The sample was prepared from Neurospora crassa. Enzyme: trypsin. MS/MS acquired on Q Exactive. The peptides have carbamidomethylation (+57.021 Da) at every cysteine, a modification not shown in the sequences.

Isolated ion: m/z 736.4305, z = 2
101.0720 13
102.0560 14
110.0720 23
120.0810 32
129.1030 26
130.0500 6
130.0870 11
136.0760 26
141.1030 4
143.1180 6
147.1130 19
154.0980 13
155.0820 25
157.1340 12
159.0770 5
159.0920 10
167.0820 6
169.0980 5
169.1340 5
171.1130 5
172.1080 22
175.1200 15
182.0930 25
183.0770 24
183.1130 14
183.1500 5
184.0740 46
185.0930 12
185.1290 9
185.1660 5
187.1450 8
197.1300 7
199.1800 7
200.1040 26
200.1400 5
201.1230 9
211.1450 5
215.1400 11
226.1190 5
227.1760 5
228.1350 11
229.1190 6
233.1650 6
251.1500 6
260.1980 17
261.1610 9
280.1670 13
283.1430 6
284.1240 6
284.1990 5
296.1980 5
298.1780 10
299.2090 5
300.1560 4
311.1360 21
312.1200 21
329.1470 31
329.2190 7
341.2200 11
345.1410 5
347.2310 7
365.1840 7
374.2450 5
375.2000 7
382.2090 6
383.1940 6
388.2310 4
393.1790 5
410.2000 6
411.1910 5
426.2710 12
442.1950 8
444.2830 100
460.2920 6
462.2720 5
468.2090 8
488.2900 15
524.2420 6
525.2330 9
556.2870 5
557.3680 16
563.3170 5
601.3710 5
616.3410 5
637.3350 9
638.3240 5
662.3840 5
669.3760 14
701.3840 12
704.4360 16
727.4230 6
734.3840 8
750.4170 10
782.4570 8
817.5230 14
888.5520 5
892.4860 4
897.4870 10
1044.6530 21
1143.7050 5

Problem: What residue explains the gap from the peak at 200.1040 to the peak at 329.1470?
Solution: A difference of 129.0430 is observed; it matches glutamate (E), residue mass 129.0426.

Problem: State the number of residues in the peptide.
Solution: It contains 14 residues.

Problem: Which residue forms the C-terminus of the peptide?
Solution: K (lysine).

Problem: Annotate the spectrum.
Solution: y_1 +K at 147.1130; y_2 +I at 260.1980; y_3 +S at 347.2310; y_4 +P at 444.2830; y_5 +L at 557.3680; y_6 +F at 704.4360; y_7 +I at 817.5230; y_10 +GGI at 1044.6530; b_2 +QA at 200.1040; b_3 +E at 329.1470; y_1-H2O at 129.1030; y_1-NH3 at 130.0870; y_3-H2O at 329.2190; y_4-H2O at 426.2710; b_2-H2O at 182.0930; b_2-NH3 at 183.0770; b_3-H2O at 311.1360; b_3-NH3 at 312.1200; b_4-H2O at 410.2000; b_4-NH3 at 411.1910; b_5-NH3 at 468.2090; b_6-NH3 at 525.2330; b_7-H2O at 637.3350; b_7-NH3 at 638.3240; b_8-H2O at 750.4170; b_9-H2O at 897.4870; a_1 at 101.0720; a_2 at 172.1080; parent-H2O 2+ at 727.4230; internal GI-CO at 143.1180; internal PS-H2O at 167.0820; internal GI at 171.1130; internal SI-H2O at 183.1130; internal LP-CO at 183.1500; internal PS at 185.0930; internal II-CO at 199.1800; internal SI at 201.1230; internal LP at 211.1450; internal II at 227.1760; internal GGI at 228.1350; internal EV at 229.1190; internal IF-CO at 233.1650; internal IF at 261.1610; internal LPS-H2O at 280.1670; internal GII at 284.1990; internal LPS at 298.1780; internal AEV at 300.1560; internal GGII at 341.2200; internal IIF at 374.2450; Imm-E at 102.0560; Imm-F at 120.0810

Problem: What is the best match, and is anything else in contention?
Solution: QAEVGGIIFLPSIK - 99%

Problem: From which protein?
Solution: Glycerol-3-phosphate O-acyltransferase (NCU05985, Q7S211), residues 188 to 201.

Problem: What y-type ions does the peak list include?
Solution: y1, y2, y3, y4, y5, y6, y7 and y10.

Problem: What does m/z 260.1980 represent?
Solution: m/z 260.1980 is assigned as y_2, that is, the last 2 residues (IK), charge 1+.

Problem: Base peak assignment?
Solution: The ion observed at m/z 444.2830 is y_4. It represents the last 4 residues (PSIK), charge 1+.